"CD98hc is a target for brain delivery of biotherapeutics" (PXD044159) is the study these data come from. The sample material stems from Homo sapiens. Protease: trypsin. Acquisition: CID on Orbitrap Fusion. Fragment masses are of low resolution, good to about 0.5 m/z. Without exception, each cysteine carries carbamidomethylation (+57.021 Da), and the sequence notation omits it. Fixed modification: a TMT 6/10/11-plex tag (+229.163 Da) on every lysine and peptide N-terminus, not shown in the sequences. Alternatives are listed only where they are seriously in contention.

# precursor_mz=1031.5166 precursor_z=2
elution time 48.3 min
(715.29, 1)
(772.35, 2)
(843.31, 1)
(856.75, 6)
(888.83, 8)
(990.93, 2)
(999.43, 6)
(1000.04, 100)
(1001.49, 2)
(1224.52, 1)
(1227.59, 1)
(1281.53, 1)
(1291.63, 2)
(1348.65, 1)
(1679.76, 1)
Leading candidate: none found